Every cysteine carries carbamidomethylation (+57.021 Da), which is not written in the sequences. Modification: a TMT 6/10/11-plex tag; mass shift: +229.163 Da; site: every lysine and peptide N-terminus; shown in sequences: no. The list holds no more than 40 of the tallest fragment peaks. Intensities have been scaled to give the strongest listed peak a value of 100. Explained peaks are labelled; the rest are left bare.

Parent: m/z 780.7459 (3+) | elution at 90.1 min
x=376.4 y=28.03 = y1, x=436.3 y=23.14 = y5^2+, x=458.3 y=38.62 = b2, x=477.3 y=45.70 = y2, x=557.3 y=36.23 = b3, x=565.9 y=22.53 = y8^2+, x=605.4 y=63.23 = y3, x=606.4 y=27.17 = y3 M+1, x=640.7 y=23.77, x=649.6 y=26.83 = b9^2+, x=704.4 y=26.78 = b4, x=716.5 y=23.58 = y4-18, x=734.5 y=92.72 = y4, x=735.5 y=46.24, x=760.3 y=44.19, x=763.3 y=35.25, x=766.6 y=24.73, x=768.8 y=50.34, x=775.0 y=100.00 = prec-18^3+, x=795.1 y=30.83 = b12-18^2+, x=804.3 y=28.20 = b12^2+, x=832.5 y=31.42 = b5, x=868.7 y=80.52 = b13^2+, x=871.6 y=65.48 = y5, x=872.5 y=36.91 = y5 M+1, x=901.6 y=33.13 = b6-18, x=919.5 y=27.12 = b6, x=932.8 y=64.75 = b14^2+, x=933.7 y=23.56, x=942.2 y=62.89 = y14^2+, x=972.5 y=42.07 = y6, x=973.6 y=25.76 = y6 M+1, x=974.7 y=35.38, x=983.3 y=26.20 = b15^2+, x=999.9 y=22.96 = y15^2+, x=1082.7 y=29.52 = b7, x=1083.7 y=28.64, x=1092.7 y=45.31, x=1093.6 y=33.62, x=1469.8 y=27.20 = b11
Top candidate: LDVFQSYQSATHEQTK (99%)
PTMs: only the fixed ones | Formula: C98[13C]8H164N24[15N]2O33 | Monoisotopic mass: 2339.2163 Da | Precursor error: -0.2 ppm | Intensity explained: 75% | Source protein: Golgin subfamily A member 4 (GOLGA4, Q13439) | Residues: 800-815 | Protein's organism: Homo sapiens | Observed mass: 2339.216 Da

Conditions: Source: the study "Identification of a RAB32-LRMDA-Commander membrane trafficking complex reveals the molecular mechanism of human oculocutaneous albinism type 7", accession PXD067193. The sample was sourced from Homo sapiens. Conditions of this sample: material: GFP-trap pulldown from cultured cells; treatment: GFP-trap pull-down; method: TMT 10plex, high-pH fractionated, SPS-MS3, Proteome Discoverer result file. Proteolysis was carried out with trypsin. Fragmented using CID. Fragment masses are of low resolution, good to about 0.5 m/z.